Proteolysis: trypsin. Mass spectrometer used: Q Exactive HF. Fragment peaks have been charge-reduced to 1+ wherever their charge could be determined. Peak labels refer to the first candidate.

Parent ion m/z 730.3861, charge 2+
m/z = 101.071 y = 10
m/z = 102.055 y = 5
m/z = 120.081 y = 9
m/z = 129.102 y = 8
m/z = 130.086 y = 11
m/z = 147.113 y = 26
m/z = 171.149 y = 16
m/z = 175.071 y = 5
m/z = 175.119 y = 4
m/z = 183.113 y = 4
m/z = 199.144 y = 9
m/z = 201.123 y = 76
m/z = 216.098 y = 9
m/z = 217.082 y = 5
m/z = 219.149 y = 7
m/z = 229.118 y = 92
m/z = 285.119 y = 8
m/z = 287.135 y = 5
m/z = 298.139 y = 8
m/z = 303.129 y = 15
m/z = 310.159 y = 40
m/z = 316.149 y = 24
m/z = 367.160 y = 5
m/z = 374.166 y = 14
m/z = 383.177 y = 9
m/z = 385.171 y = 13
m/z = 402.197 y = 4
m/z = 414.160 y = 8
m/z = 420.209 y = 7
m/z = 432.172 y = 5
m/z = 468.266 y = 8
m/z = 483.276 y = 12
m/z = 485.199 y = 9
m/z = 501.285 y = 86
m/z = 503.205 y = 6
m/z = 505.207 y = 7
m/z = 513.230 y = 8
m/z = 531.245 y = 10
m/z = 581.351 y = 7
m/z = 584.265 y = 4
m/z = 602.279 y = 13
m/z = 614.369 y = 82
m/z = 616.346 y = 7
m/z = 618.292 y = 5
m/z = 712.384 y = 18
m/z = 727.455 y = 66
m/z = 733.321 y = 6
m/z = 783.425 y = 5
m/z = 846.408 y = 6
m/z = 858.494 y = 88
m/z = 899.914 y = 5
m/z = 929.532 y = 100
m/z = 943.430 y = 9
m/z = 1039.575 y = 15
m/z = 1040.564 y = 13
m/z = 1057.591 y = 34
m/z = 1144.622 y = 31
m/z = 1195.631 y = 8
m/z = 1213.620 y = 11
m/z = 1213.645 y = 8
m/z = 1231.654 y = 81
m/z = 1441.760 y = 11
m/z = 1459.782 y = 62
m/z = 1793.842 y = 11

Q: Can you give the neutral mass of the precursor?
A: Using (m/z − 1.00728) × 2, the mass is 1458.758 Da.

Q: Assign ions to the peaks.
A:
mz,ion
147.11,y1
501.29,y2
614.37,y3
727.46,y4
858.49,y5
929.53,y6
1057.59,y7
1144.62,y8
1231.65,y9
229.12,b2
316.15,b3
531.25,b5
602.28,b6
733.32,b7
846.41,b8
129.10,y1-H2O
130.09,y1-NH3
483.28,y2-H2O
1040.56,y7-NH3
1213.65,y9-H2O
298.14,b3-H2O
385.17,b4-H2O
513.23,b5-H2O
584.27,b6-H2O
201.12,a2
175.07,internal SS
216.10,internal SQ
217.08,internal ES
285.12,internal SSQ-H2O
287.14,internal SQA
303.13,internal SSQ
374.17,internal SSQA
432.17,internal ESSQ
468.27,internal IK(+226.08)
581.35,internal IIK(+226.08)
712.38,internal MIIK(+226.08)
101.07,Imm-Q
102.06,Imm-E

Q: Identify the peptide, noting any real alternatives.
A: VESSQAMIIK(+226.08)K
Confidence: 0.90
Competing matches: none

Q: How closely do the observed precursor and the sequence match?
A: Calculation gives m/z 730.3860, hence an error of +0.1 ppm.

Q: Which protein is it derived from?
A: T17B22.17 protein (PWO1, Q9M9N3), residues 87 to 97; the same sequence is also encoded elsewhere (other genes: 3).